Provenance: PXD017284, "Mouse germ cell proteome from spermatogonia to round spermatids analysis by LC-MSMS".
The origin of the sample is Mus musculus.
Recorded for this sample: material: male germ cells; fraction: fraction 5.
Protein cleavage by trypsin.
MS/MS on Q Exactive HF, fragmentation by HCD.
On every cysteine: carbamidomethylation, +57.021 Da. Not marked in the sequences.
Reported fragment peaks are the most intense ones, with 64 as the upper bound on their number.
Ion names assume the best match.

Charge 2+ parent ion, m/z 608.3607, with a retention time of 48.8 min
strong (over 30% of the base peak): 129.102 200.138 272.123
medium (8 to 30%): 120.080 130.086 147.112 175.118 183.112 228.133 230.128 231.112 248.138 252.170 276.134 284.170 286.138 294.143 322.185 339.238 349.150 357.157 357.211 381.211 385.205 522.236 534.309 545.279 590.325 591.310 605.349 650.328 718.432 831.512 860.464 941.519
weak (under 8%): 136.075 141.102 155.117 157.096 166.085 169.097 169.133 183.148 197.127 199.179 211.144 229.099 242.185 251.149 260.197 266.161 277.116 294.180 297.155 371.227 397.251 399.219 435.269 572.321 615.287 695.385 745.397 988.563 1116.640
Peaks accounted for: y1+ +K = 147.112, y2+ +H = 284.170, y3+ +L = 397.251, y4+ +H = 534.309, y5+ +A = 605.349, y6+ +L = 718.432, y7+ +I = 831.512, y10+ +GDL = 1116.640, b2+ +VG = 157.096, b3+ +D = 272.123, b4+ +L = 385.205, y1-NH3+ = 130.086, y2-H2O+ = 266.161, a2+ = 129.102, a4+ = 357.211, internal GDL = 286.138, internal LAH = 322.185, internal GDLI = 399.219, internal ILAH = 435.269
Sequence: VGDLILAHLHK
Match probability: 99%
Formula: C56H94N16O14 | Theoretical neutral mass: 1214.7135 Da | Bonds covered: 10 of 10 | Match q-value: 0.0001